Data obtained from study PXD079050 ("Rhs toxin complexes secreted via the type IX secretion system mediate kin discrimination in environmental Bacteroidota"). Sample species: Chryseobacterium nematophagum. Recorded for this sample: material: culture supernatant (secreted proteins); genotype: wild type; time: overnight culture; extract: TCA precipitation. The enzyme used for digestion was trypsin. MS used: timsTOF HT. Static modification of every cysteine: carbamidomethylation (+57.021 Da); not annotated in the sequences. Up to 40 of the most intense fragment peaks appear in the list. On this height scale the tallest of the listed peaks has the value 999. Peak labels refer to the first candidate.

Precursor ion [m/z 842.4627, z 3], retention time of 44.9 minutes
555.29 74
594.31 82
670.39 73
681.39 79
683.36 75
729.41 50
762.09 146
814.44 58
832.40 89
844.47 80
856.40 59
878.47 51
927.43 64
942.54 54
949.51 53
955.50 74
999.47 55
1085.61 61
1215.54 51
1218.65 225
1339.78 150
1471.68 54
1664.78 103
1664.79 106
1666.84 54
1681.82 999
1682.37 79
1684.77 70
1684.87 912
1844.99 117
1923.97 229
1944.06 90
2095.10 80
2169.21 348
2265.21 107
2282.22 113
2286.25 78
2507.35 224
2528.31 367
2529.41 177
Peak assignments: 814.44 = y8, 942.54 = y9, 1339.78 = y13, 670.39 = y13^2, 1844.99 = y17, 1944.06 = y18, 2169.21 = y20, 681.39 = b6, 2282.22 = b21, 2265.21 = b21-17
Best candidate: IENPKVYNLDINGLKNALSNAPK
Probability: 90%
Competing matches: none close
Chemical formula: C112H185N31O35
Calculated monoisotopic mass: 2524.3649 Da
Matched intensity: 20%
Bonds covered: 7 of 22
Order taken from the database: I1-N3, P4-K5, Y7-D10, I11-L14, N16-A21, P22-K23